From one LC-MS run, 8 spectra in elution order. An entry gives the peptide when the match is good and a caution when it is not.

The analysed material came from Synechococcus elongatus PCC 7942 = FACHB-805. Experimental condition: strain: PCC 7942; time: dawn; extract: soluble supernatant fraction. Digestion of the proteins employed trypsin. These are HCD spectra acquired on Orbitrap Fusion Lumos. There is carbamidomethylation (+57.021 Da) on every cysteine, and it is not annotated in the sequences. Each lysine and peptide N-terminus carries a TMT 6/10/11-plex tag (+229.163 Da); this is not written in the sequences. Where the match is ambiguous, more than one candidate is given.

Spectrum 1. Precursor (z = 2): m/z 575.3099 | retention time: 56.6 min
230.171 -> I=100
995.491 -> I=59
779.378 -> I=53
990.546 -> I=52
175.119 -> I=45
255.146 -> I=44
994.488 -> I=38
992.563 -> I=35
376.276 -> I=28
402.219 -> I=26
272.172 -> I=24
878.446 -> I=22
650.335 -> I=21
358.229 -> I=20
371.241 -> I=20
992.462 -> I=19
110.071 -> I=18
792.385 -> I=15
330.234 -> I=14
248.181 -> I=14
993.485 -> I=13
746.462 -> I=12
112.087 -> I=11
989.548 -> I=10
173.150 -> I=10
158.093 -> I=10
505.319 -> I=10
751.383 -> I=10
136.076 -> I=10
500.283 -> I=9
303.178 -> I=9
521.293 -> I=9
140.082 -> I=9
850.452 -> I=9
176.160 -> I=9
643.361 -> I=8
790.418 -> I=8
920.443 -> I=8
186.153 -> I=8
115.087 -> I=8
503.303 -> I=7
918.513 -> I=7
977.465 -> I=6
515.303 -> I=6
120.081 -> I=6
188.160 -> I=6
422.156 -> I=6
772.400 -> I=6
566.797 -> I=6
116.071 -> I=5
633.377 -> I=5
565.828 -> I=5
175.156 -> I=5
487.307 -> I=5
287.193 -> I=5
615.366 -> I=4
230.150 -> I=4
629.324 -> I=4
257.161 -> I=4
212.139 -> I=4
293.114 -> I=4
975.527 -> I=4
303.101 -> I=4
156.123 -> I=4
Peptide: QYEEVPR
ID confidence: 99%
Mods: only the fixed ones; Residues whose order the peaks leave open: none
Fragment ions: 112.087 imm. R-NH3, 136.076 imm. Y, 158.093 y1-NH3, 175.119 y1, 230.171 cleaved tag, 255.146 y2-NH3, 272.172 y2, 330.234 a1, 358.229 b1, 371.241 y3, 422.156 int YEE, 500.283 y4, 521.293 b2, 566.797 parent-NH3(2+), 629.324 y5, 650.335 b3, 751.383 a4, 779.378 b4, 792.385 y6, 850.452 a5, 878.446 b5

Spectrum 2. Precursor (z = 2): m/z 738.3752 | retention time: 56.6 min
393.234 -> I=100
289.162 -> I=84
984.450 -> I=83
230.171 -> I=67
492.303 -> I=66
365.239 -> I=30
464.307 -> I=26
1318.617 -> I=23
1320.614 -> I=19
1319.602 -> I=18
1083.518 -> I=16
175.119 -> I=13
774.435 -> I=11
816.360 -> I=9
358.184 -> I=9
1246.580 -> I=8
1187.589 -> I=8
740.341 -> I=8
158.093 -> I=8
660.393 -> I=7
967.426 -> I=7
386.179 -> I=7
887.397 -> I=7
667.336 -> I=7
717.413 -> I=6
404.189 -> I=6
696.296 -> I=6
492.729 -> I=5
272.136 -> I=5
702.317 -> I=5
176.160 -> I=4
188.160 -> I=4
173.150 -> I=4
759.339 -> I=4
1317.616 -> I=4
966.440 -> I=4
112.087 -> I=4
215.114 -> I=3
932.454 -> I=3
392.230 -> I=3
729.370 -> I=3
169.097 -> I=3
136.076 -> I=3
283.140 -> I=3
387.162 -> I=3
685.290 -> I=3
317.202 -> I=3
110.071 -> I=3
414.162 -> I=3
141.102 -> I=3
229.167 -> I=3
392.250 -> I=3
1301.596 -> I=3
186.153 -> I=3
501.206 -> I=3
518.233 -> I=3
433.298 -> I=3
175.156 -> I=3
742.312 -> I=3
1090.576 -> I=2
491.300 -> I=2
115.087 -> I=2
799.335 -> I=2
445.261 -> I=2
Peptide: YVPAGGPSGGN[Deamidated]GGR
ID confidence: 99%
Mods: deamidation on N11; Residues whose order the peaks leave open: P7-S8
Fragment ions: 112.087 imm. R-NH3, 136.076 imm. Y, 141.102 int PA-CO, 158.093 y1-NH3, 169.097 int PA, 175.119 y1, 215.114 y2-NH3, 230.171 cleaved tag, 272.136 y3-NH3, 283.140 int PAGG, 289.162 y3, 365.239 a1, 386.179 y4-H2O, 387.162 y4-NH3, 393.234 b1, 404.189 y4, 414.162 int PSGGN[Deamidated], 464.307 a2, 492.303 b2, 492.729 y12(2+), 501.206 y6-NH3, 518.233 y6, 660.393 b4, 685.290 y8-NH3, 702.317 y8, 717.413 b5, 729.370 parent-H2O(2+), 742.312 y9-NH3, 759.339 y9, 774.435 b6, 799.335 y10-NH3, 816.360 y10, 887.397 y11, 966.440 y12-H2O, 967.426 y12-NH3, 984.450 y12, 1083.518 y13, 1187.589 b11

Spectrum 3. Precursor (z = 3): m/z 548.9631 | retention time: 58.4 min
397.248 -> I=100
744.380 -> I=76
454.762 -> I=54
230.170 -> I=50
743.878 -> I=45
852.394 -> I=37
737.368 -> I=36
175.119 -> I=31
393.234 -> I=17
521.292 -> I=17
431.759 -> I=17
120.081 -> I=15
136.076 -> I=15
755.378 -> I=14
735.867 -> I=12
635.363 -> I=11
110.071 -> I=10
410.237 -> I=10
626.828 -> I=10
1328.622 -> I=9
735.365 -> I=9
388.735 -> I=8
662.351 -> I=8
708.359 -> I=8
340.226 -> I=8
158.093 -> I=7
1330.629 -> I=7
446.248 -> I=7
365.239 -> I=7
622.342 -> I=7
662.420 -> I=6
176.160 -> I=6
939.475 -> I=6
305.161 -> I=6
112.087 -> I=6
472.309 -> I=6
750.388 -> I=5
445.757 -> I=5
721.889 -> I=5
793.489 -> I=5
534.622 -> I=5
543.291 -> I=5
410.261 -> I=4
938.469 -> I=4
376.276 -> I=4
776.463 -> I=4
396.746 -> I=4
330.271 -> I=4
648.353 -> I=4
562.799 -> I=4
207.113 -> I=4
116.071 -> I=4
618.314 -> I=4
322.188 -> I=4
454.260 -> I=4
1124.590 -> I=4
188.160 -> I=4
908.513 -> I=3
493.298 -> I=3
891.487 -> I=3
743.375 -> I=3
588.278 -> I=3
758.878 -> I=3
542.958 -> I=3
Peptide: YQTDN[Deamidated]NKFR
ID confidence: 99%
Mods: deamidation on N5; Residues whose order the peaks leave open: none
Fragment ions: 112.087 imm. R-NH3, 120.081 imm. F, 136.076 imm. Y, 158.093 y1-NH3, 175.119 y1, 230.170 cleaved tag, 305.161 y2-NH3, 322.188 y2, 340.226 y3(2+), 365.239 a1, 388.735 y4-NH3(2+), 393.234 b1, 397.248 y4(2+), 446.248 y5-NH3(2+), 454.762 y5(2+), 472.309 int NK, 493.298 a2, 521.292 b2, 542.958 parent-H2O(3+), 543.291 parent-NH3(3+), 562.799 y7(2+), 618.314 y8-NH3(2+), 622.342 b3, 626.828 y8(2+), 662.351 b7(2+), 662.420 y3-NH3, 737.368 b4, 776.463 y4-NH3, 793.489 y4, 852.394 b5, 891.487 y5-NH3, 908.513 y5, 1124.590 y7

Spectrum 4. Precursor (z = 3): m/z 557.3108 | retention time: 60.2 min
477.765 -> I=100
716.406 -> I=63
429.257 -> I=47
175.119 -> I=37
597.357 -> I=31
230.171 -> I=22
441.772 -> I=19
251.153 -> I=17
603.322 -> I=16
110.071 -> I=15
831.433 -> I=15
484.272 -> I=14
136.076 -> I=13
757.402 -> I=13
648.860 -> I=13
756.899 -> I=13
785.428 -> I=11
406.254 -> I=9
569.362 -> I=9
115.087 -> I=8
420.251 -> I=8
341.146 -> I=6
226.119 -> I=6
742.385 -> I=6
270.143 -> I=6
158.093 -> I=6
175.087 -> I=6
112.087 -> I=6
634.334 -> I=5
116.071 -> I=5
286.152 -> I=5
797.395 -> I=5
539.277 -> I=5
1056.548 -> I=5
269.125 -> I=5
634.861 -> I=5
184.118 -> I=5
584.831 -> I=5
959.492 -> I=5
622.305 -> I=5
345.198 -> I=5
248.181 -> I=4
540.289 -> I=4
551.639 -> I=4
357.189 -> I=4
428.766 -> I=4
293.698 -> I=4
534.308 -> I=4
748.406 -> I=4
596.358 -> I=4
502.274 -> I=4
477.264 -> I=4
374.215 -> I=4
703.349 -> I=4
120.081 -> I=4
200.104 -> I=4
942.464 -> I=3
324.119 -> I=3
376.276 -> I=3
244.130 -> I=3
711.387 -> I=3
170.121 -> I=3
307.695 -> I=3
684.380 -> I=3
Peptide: DRLPQN[Deamidated]LTQAQR
ID confidence: 99%
Mods: deamidation on N6; Residues whose order the peaks leave open: none
Fragment ions: 112.087 imm. R-NH3, 158.093 y1-NH3, 175.119 y1, 200.104 int QA, 226.119 int PQ, 230.171 cleaved tag, 251.153 b2(2+), 286.152 y2-NH3, 307.695 b3(2+), 341.146 int PQN[Deamidated], 345.198 b1, 357.189 y3-NH3, 374.215 y3, 420.251 b5(2+), 477.765 b6(2+), 484.272 b2-NH3, 502.274 y4, 534.308 b7(2+), 551.639 parent-NH3(3+), 584.831 b8(2+), 597.357 b3-NH3, 603.322 y5, 648.860 b9(2+), 684.380 b10(2+), 716.406 y6, 748.406 b11(2+), 831.433 y7, 942.464 y8-NH3, 959.492 y8, 1056.548 y9

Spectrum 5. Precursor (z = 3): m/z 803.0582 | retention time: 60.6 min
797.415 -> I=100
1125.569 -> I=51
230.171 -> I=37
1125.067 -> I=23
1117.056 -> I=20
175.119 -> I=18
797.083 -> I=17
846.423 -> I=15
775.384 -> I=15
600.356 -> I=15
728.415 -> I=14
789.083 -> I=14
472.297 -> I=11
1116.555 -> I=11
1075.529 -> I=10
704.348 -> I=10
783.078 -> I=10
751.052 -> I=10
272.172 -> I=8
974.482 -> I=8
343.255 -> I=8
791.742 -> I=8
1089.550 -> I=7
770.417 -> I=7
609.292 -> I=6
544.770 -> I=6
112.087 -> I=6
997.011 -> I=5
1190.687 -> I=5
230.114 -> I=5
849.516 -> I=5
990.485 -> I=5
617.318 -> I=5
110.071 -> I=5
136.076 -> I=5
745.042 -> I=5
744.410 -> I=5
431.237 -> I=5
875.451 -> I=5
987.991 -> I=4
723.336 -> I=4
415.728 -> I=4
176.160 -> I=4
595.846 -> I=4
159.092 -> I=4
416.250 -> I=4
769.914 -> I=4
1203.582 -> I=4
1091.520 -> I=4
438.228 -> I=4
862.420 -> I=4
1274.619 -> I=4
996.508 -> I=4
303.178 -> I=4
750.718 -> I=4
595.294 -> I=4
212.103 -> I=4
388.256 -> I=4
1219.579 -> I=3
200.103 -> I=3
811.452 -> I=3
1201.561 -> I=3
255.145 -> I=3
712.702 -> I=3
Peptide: unassigned

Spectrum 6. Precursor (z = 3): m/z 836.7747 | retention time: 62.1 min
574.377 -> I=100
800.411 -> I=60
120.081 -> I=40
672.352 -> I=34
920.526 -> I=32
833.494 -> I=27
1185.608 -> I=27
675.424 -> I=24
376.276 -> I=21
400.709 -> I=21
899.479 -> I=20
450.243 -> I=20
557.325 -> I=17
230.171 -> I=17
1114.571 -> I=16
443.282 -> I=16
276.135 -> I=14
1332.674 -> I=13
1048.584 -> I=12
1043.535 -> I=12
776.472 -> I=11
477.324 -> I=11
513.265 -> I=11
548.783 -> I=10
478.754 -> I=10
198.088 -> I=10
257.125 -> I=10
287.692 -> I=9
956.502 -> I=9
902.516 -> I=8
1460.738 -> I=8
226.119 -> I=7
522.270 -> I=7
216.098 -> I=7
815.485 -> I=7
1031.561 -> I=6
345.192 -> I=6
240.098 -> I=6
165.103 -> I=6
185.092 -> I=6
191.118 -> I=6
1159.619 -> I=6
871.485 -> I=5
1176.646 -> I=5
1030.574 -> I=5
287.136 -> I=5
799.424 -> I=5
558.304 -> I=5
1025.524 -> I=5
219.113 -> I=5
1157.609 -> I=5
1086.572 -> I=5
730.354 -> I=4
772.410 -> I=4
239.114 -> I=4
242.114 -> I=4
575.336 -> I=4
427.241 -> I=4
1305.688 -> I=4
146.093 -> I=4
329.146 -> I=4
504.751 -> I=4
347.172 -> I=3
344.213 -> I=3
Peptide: GGVNN[Deamidated]QVGSAAFQQSGTTPTK
ID confidence: 65%
Could also be: GGVN[Deamidated]NQVGSAAFQQSGTTPTK, 30%
Same sequence; the site is what is uncertain.
Fragment ions for the leading candidate: 120.081 imm. F, 191.118 int AF-CO, 198.088 int QS-H2O, 216.098 int QS, 219.113 int AF, 230.171 cleaved tag, 257.125 int QQ, 276.135 int FQ, 287.136 int GSAA, 287.692 y3(2+), 329.146 int VNN[Deamidated], 344.213 b2, 347.172 int AFQ, 376.276 y1, 443.282 b3, 477.324 y2, 557.325 b4, 574.377 y3, 672.352 b5, 675.424 y4, 772.410 a6, 776.472 y5, 800.411 b6, 815.485 y6-H2O, 833.494 y6, 871.485 a7, 899.479 b7, 902.516 y7-H2O, 920.526 y7, 956.502 b8, 1025.524 b9-H2O, 1030.574 y8-H2O, 1031.561 y8-NH3, 1043.535 b9, 1048.584 y8, 1086.572 a10, 1114.571 b10, 1157.609 a11, 1159.619 y9-NH3, 1176.646 y9, 1185.608 b11, 1332.674 b12, 1460.738 b13

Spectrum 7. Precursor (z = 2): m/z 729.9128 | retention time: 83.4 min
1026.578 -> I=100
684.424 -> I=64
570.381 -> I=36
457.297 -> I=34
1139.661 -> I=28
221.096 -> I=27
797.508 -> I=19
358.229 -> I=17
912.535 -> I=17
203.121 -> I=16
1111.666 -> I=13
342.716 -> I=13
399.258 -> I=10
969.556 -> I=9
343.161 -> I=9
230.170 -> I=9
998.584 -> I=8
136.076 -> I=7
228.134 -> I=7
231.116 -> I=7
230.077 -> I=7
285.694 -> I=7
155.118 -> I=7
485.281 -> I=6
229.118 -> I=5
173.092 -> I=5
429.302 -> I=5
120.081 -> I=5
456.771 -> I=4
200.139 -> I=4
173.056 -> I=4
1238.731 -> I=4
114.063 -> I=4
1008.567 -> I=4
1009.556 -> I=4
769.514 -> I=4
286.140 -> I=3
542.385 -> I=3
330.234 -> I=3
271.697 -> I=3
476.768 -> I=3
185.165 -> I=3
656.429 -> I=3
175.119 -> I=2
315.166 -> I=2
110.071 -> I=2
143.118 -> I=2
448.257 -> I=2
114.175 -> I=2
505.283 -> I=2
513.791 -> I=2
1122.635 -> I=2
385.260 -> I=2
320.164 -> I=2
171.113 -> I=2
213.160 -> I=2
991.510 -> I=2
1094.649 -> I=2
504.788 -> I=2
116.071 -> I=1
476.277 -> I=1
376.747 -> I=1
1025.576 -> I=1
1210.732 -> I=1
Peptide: QVINIDGGLVMA
ID confidence: 99%
Mods: only the fixed ones; Residues whose order the peaks leave open: M11-A12
Fragment ions: 143.118 int GL-CO, 171.113 int GL, 173.056 int DG, 185.165 int VI-CO, 200.139 int IN-CO, 203.121 int VM-CO, 213.160 int VI, 221.096 y2, 228.134 int IN, 229.118 int ID, 230.077 int DGG, 230.170 cleaved tag, 231.116 int VM, 286.140 int IDG, 320.164 y3, 330.234 a1, 343.161 int NID, 358.229 b1, 429.302 a2, 457.297 b2, 542.385 a3, 570.381 b3, 656.429 a4, 684.424 b4, 769.514 a5, 797.508 b5, 912.535 b6, 969.556 b7, 998.584 a8, 1008.567 b8-H2O, 1009.556 b8-NH3, 1026.578 b8, 1111.666 a9, 1122.635 b9-NH3, 1139.661 b9, 1210.732 a10, 1238.731 b10

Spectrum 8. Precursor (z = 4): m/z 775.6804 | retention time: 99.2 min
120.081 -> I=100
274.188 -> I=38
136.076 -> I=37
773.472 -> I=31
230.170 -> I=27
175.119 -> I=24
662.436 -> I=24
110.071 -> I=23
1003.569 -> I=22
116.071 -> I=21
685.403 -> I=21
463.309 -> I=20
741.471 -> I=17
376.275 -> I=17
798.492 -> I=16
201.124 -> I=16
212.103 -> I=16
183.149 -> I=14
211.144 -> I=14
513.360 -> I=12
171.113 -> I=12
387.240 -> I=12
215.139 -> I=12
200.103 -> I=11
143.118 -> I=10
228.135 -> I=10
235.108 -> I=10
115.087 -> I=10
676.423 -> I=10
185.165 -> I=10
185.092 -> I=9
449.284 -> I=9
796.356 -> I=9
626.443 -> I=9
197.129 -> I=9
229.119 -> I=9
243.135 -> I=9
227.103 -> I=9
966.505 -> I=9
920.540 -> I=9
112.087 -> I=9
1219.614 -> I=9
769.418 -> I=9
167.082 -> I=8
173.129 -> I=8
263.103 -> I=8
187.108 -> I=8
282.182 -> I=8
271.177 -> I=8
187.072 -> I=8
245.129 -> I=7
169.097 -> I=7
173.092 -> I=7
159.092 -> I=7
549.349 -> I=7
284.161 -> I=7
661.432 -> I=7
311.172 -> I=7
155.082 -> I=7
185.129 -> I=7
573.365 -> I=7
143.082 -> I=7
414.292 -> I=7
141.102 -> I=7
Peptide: IAVLDFDFSNVSSPSVLSAFPNVSK with an M+1 precursor
ID confidence: 90%
Mods: only the fixed ones; Residues whose order the peaks leave open: I1-A2, F6-D7, F8-A19, N22-V23
Fragment ions: 120.081 imm. F, 230.170 cleaved tag, 284.161 int PSV, 311.172 int PNV, 376.275 y1, 387.240 y5(2+), 414.292 b2, 463.309 y2, 513.360 b3, 626.443 b4, 676.423 y4, 741.471 b5, 773.472 y5, 920.540 y6, 1003.569 b7